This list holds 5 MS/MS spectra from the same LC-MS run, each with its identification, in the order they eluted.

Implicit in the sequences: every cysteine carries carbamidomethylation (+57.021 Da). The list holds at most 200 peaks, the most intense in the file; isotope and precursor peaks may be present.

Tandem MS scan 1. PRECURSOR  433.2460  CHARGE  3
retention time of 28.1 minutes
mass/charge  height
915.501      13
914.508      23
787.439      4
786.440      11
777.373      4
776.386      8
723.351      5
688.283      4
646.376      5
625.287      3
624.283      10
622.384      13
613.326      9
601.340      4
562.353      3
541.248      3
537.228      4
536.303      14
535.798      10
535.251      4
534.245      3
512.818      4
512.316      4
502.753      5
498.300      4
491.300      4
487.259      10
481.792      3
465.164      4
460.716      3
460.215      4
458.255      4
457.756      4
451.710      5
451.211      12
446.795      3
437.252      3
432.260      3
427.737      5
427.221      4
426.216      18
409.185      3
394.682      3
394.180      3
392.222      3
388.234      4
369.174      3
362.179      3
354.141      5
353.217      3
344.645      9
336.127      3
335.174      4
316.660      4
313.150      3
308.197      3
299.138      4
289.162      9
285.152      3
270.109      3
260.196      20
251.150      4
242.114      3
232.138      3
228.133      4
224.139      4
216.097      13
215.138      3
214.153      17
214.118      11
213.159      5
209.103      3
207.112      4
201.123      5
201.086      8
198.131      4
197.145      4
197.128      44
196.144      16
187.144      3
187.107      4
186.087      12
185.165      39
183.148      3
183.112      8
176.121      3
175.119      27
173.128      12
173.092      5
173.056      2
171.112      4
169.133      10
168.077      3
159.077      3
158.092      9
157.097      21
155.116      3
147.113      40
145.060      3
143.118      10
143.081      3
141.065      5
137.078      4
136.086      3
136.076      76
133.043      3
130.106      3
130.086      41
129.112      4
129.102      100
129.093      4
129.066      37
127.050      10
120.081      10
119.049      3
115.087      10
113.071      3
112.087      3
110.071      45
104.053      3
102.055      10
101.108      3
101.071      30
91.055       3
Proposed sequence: AGVGVGASGRPELK
Match confidence: 0.90
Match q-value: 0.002
What each peak is: y1 at 147.113, y2 at 260.196, y7 at 786.440, y9 at 914.508, y9^2 at 457.756, y11^2 at 535.798, b2 at 129.066, b3 at 228.133, b4 at 285.152, y1-H2O at 129.102, y1-NH3 at 130.086, a2 at 101.071, int GVG at 214.118, int GAS at 216.097, immonium K at 101.108, immonium E at 102.055, immonium R-NH3 at 112.087, immonium R at 129.112, y1-H2O M+1 at 130.106, y9^2 M+1 at 458.255, y7 M+1 at 787.439

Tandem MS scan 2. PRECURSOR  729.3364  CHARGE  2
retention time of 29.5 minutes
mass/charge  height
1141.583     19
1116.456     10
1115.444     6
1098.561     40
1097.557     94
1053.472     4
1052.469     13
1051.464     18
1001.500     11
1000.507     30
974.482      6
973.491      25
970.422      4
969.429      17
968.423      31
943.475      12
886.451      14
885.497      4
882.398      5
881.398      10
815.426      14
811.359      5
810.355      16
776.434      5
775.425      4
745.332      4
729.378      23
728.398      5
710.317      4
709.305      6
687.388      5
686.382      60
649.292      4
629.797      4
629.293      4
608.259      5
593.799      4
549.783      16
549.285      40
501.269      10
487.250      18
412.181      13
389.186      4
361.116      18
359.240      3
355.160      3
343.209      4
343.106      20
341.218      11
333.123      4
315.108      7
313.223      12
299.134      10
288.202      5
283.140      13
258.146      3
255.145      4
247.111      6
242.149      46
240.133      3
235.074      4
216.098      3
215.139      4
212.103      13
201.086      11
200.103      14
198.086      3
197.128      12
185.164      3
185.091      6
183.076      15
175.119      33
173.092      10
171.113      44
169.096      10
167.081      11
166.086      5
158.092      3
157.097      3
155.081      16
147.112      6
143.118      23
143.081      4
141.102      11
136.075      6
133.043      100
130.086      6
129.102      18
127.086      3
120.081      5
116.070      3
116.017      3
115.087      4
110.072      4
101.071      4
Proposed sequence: EACPGGAEPTEALR
Match confidence: 0.99
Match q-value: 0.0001
What each peak is: y1 at 175.119, y2 at 288.202, y3 at 359.240, y6 at 686.382, y7 at 815.426, y8 at 886.451, y9 at 943.475, y10 at 1000.507, y11 at 1097.557, y11^2 at 549.285, y12^2 at 629.293, b2 at 201.086, b3 at 361.116, y1-NH3 at 158.092, b2-H2O at 183.076, b3-H2O at 343.106, a2 at 173.092, a3 at 333.123, int PGG at 212.103, int PGGA at 283.140, int GAEP at 355.160, int PGGAE at 412.181, immonium C(cam) at 133.043, y11^2 M+1 at 549.783, y12^2 M+1 at 629.797, y6 M+1 at 687.388, y11 M+1 at 1098.561

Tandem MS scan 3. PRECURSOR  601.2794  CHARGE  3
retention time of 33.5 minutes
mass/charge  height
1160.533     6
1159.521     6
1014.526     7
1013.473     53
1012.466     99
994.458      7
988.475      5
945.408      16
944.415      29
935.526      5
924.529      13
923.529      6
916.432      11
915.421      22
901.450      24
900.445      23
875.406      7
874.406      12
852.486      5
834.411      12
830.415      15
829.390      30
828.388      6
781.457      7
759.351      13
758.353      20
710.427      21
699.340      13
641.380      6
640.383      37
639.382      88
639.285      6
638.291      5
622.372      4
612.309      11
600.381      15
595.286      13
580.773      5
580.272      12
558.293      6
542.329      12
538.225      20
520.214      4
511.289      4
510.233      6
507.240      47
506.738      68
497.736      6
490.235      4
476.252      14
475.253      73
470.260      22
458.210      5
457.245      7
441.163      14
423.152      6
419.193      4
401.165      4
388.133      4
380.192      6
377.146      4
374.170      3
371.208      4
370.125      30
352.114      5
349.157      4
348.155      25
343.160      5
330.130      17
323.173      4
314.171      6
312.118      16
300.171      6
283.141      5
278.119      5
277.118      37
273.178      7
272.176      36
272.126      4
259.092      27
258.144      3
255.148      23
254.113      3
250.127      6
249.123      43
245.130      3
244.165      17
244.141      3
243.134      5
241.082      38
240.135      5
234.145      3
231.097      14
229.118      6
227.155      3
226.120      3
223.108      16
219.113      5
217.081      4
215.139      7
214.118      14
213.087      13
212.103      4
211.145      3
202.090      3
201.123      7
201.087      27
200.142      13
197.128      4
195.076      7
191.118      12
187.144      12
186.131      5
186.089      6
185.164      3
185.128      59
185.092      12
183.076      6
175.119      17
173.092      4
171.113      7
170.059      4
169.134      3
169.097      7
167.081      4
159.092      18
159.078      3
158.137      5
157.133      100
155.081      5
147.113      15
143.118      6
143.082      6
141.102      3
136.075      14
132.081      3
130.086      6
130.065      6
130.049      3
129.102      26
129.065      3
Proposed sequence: ALEEEAFPSESHPGSSK
Match confidence: 0.99
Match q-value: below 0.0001
What each peak is: y1 at 147.113, y2 at 234.145, y5 at 475.253, y6 at 612.309, y7 at 699.340, y8 at 828.388, y9 at 915.421, y9^2 at 458.210, y10 at 1012.466, y10^2 at 506.738, y11^2 at 580.272, b2 at 185.128, b3 at 314.171, y1-H2O at 129.102, y1-NH3 at 130.086, y5-H2O at 457.245, y10-H2O at 994.458, y10-H2O^2 at 497.736, a2 at 157.133, int EEA-H2O at 312.118, int EEA at 330.130, int EEE-H2O at 370.125, int EEE at 388.133, int PSES at 401.165, int PSESH at 538.225, a2 M+1 at 158.137, b2 M+1 at 186.131, y5 M+1 at 476.252, y10^2 M+1 at 507.240, y11^2 M+1 at 580.773, y9 M+1 at 916.432, y10 M+1 at 1013.473
Likely co-fragmented peptide: FEAAAAPPGQLK (2+, m/z 600.32): b2 at 277.118, b3 at 348.155, b4 at 419.193, y5 at 542.329, y6 at 639.382, y8 at 781.457, y10 at 923.529

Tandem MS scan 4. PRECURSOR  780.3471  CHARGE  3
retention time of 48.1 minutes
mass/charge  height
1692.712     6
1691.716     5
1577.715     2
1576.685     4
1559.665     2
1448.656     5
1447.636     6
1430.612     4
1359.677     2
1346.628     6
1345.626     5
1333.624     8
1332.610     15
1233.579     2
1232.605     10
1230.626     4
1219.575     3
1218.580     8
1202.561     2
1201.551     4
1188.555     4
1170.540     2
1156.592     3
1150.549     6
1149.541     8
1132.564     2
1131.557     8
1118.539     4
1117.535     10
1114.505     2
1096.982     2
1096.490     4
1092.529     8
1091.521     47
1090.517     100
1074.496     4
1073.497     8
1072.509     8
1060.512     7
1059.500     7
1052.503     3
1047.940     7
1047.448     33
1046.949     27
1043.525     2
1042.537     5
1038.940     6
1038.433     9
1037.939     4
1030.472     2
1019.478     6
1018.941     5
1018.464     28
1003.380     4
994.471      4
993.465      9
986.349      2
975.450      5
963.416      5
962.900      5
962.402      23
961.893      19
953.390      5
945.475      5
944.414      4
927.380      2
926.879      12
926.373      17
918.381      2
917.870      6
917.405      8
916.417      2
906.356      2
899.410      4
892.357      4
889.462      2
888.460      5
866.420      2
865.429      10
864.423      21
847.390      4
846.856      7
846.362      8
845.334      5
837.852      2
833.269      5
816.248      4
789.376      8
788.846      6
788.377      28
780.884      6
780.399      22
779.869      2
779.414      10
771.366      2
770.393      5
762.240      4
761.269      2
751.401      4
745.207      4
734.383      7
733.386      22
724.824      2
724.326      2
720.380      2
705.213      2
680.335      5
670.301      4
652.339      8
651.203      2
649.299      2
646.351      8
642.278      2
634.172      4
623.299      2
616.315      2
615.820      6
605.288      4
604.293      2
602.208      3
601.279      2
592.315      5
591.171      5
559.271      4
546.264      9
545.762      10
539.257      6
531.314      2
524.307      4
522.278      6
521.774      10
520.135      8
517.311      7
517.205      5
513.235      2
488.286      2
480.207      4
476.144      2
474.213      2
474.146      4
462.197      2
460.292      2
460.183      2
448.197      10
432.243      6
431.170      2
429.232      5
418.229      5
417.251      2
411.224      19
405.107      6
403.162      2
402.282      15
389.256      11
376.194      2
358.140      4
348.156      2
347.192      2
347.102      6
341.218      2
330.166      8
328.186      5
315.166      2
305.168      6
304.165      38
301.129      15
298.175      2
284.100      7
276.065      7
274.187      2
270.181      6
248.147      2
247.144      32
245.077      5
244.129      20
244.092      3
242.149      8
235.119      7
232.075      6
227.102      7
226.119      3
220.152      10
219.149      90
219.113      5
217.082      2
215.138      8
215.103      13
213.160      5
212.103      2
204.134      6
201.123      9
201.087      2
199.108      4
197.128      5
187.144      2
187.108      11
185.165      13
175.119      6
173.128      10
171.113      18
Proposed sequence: FVGLACDEDNQPEMSEDRVK
Match confidence: 0.99
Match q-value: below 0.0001
What each peak is: y3 at 402.282, y4 at 517.311, y5 at 646.351, y6 at 733.386, y7 at 864.423, y8 at 993.465, y9 at 1090.517, y9^2 at 545.762, y10 at 1218.580, y11 at 1332.610, y12 at 1447.636, y12^2 at 724.326, y13 at 1576.685, y13^2 at 788.846, y14 at 1691.716, y14^2 at 846.362, y15^2 at 926.373, y16^2 at 961.893, y18^2 at 1046.949, y19^2 at 1096.490, b2 at 247.144, b3 at 304.165, b4 at 417.251, b5 at 488.286, y5-NH3^2 at 315.166, y7-NH3 at 847.390, y8-H2O at 975.450, y9-H2O at 1072.509, y9-NH3 at 1073.497, y10-NH3 at 1201.551, y10-NH3^2 at 601.279, y12-NH3 at 1430.612, y13-NH3 at 1559.665, y14-NH3^2 at 837.852, y15-NH3^2 at 917.870, y16-NH3^2 at 953.390, y18-H2O^2 at 1037.939, b18-H2O^2 at 1038.433, a2 at 219.149, a4 at 389.256, a5 at 460.292, int GL at 171.113, int PE-CO at 199.108, int SE at 217.082, int QP at 226.119, int PE at 227.102, int AC at 232.075, int GLA at 242.149, int DE at 245.077, int VGL at 270.181, int CD at 276.065, int VGLA at 341.218, int ACD at 347.102, int PEM at 358.140, int CDE at 405.107, int LACD at 460.183, int DEDN at 474.146, int ACDE at 476.144, int CDED at 520.135, a2 M+1 at 220.152, b2 M+1 at 248.147, b3 M+1 at 305.168, y9^2 M+1 at 546.264, y12^2 M+1 at 724.824, y6 M+1 at 734.383, y7 M+1 at 865.429, y15^2 M+1 at 926.879, y15^2 M+2 at 927.380, y16^2 M+1 at 962.402, y16^2 M+2 at 962.900, y8 M+1 at 994.471, b18-H2O^2 M+1 at 1038.940, y18^2 M+1 at 1047.448, y9-NH3 M+1 at 1074.496, y9 M+1 at 1091.521, y9 M+2 at 1092.529, y19^2 M+1 at 1096.982, y10-NH3 M+1 at 1202.561, y10 M+1 at 1219.575, y11 M+1 at 1333.624, y14 M+1 at 1692.712

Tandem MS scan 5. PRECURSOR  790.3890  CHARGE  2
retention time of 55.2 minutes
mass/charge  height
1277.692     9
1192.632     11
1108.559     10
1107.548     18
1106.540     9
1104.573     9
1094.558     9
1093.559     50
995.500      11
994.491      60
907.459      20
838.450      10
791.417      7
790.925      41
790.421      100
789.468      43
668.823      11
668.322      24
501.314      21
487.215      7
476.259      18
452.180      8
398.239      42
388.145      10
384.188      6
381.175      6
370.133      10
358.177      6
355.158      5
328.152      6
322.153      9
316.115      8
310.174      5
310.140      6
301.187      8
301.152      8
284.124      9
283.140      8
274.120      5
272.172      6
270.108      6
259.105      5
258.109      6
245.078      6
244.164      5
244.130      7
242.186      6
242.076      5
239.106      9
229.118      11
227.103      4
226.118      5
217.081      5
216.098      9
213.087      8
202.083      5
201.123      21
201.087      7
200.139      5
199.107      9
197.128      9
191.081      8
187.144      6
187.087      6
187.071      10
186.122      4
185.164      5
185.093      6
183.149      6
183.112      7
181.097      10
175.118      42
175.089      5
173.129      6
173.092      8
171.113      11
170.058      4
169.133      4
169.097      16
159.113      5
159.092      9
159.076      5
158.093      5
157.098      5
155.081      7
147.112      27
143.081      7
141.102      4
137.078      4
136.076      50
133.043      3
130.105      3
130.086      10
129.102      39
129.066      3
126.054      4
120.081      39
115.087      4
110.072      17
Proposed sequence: DGSQVVSGSFDQVVR
Match confidence: 0.90
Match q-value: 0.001
What each peak is: y1 at 175.118, y4 at 501.314, y8 at 907.459, y9 at 994.491, y10 at 1093.559, y11 at 1192.632, b4 at 388.145, b5 at 487.215, y1-NH3 at 158.093, b3-H2O at 242.076, b4-H2O at 370.133, int VSG-H2O at 226.118, int VSG at 244.130, immonium F at 120.081, y9 M+1 at 995.500, y10 M+1 at 1094.558

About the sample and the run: The origin of the sample is Phaeocystis antarctica. Tryptic digests of culture proteins; trap and C18 reverse-phase nano-LC (140 min gradient) on a Q Exactive Orbitrap, data-dependent top-10 MS2, label-free. The protein sample was treated with trypsin for digestion. What were the spectra measured on? Q Exactive.